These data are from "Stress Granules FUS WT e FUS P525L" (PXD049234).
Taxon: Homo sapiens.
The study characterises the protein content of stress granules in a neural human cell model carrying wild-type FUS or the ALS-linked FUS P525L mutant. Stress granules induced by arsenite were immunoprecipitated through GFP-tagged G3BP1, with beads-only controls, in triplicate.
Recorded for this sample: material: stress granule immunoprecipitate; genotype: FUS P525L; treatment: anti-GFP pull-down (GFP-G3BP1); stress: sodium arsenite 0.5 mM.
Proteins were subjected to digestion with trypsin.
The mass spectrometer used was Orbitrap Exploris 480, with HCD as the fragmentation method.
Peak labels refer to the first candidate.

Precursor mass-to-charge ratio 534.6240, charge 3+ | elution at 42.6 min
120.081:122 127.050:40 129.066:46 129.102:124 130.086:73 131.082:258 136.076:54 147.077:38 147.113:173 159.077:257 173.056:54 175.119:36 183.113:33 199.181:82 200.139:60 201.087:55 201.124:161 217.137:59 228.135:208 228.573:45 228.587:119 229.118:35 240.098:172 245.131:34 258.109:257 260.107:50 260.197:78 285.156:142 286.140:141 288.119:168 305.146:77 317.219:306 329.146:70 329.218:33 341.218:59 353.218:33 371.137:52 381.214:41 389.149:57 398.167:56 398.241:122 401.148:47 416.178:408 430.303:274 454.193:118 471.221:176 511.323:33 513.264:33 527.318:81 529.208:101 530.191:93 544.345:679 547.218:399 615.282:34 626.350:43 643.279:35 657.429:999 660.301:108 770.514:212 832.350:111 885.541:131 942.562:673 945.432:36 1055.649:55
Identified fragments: 129.102 y1-H2O | 130.086 y1-NH3 | 131.082 a2 | 147.113 y1 | 159.077 b2 | 173.056 internal-GD | 200.139 internal-IN-CO | 201.087 internal-AE | 201.124 internal-DI-CO | 217.137 internal-MI-CO | 228.135 internal-IN | 229.118 internal-DI | 240.098 internal-EQ-H2O | 245.131 internal-MI | 258.109 internal-EQ | 260.107 internal-QM | 260.197 y2 | 285.156 internal-NLG | 286.140 internal-IGD | 288.119 b3 | 317.219 y3 | 329.146 internal-AEQ | 329.218 y6^2+ | 341.218 internal-IIN | 371.137 internal-EQM-H2O | 389.149 internal-EQM | 398.167 b4-H2O | 398.241 internal-INLG | 416.178 b4 | 430.303 y4 | 527.318 y5-NH3 | 529.208 b5-H2O | 530.191 b5-NH3 | 544.345 y5 | 547.218 b5 | 643.279 b6-NH3 | 657.429 y6 | 660.301 b6 | 770.514 y7 | 832.350 b8 | 885.541 y8 | 942.562 y9 | 945.432 b9 | 1055.649 y10
Candidate: SAEQMIGDIINLGLK
Probability: 99%
Other candidates: none found
Mods: none; Monoisotopic mass: 1600.8494 Da; Intensity explained: 86%; Cleavages seen: 13 of 14; Source protein: Synemin (SYNM, O15061); Residues: 721-735; Organism: Homo sapiens